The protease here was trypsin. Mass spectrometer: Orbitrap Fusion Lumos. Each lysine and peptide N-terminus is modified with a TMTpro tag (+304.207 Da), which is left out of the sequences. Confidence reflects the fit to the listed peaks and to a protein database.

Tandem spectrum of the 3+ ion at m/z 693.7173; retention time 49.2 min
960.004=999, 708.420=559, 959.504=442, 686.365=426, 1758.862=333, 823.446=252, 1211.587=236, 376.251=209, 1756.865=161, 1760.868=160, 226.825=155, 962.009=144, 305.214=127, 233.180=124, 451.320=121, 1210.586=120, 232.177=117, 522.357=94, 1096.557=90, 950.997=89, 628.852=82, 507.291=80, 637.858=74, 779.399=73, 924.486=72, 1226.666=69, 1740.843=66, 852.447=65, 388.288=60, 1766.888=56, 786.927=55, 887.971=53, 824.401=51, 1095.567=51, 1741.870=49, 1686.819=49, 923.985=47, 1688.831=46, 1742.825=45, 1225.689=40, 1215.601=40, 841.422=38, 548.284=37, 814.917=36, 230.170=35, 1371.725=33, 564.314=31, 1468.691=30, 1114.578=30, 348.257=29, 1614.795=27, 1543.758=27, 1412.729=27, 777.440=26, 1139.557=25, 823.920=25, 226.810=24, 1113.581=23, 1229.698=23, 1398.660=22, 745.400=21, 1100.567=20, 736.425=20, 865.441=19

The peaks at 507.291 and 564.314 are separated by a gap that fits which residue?
The separation is 57.023, consistent with glycine (G) at residue mass 57.021.

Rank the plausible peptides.
AMGEMKN[+0.9840]GEAK (confidence 0.99)

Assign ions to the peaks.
{"intact tag": 305.214, "a1": 348.257, "b1": 376.251, "y1": 451.320, "b2": 507.291, "y2": 522.357, "b3": 564.314, "b6^2": 628.852, "b7^2": 686.365, "y4": 708.420, "b9^2": 779.399, "y9^2": 786.927, "b10^2": 814.917, "y5": 823.446, "b5": 824.401, "y10^2": 852.447, "b7": 1371.725}

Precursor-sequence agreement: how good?
The error is -1.0 ppm, given a calculated m/z of 693.7180.